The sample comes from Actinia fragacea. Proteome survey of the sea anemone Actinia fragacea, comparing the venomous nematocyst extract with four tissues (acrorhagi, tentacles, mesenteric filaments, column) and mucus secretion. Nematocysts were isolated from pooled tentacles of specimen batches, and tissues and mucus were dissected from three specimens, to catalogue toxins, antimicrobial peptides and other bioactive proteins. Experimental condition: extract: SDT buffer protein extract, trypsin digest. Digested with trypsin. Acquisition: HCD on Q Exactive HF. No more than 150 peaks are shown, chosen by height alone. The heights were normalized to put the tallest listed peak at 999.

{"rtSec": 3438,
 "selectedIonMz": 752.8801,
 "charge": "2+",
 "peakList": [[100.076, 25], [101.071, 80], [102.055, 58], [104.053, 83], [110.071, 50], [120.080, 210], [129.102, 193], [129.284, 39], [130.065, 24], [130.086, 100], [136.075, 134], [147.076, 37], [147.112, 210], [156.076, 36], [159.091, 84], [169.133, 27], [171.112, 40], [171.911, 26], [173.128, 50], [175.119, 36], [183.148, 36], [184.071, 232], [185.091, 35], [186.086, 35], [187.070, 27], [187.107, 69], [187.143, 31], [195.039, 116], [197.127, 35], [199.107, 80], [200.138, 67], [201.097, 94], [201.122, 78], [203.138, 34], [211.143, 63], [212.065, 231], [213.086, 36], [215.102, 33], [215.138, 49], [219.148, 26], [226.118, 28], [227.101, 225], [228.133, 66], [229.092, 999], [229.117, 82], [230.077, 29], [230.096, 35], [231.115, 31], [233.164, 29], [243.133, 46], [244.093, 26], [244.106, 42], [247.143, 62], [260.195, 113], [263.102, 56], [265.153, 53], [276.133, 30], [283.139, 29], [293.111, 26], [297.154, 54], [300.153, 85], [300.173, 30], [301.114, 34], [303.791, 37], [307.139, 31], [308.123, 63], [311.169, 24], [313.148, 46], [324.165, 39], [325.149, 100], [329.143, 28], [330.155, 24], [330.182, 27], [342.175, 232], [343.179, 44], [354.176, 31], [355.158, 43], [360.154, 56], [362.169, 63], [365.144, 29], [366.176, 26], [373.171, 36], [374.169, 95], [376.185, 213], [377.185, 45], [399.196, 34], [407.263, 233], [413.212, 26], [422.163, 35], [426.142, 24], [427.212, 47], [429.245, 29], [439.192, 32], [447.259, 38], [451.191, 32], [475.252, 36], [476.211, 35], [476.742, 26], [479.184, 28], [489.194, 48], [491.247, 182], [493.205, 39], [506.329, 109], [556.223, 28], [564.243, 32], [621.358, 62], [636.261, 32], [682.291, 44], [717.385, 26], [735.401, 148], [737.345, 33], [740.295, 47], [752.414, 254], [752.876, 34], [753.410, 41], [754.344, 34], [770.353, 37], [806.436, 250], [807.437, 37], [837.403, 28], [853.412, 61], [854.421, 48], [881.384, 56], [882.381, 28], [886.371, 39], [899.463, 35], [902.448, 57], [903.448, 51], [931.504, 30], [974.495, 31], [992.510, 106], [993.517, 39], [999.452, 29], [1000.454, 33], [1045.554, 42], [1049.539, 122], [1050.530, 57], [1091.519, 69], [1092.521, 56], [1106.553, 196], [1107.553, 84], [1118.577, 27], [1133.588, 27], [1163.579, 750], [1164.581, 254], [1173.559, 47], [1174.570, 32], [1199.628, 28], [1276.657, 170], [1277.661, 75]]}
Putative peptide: NNLGGGWANDVFIK
Conf.: near certain, 99%
Next best: none
Chemical formula: C68H101N19O20
Calculated mass: 1503.7470 Da
Bond coverage: 12 of 13
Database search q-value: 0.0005
Protein: Uncharacterized protein LOC116302554 (LOC116302554, A0A6P8IME2)
Location: 98-111
Precursor neutral mass: 1503.746 Da
Order taken from the database: none
Fragment annotation: imm. F 120.080, y1-H2O 129.102, y1-NH3 130.086, y1 147.112, imm. W 159.091, LG internal 171.112, AN internal 186.086, DV-CO internal 187.107, NL-CO internal 200.138, a2 201.097, b2-NH3 212.065, DV internal 215.102, VF-CO internal 219.148, NL internal 228.133, b2 229.092, ND internal 230.077, b2 isotope 230.096, GW internal 244.106, VF internal 247.143, y2 260.195, AND internal 301.114, b3-H2O 324.165, b3-NH3 325.149, NDV internal 329.143, b3 342.175, b3 isotope 343.179, DVF internal 362.169, b4 399.196, y3 407.263, b5-NH3 439.192, DVFI internal 475.252, NDVF internal 476.211, y4 506.329, y5 621.358, b7-NH3 682.291, y6-H2O 717.385, y6 735.401, parent++ 752.876, b8 770.353, y7 806.436, y7 isotope 807.437, y8-H2O 974.495, y8 992.510, y8 isotope 993.517, y9 1049.539, y10 1106.553, y10 isotope 1107.553, y11 1163.579, y11 isotope 1164.581, y12 1276.657, y12 isotope 1277.661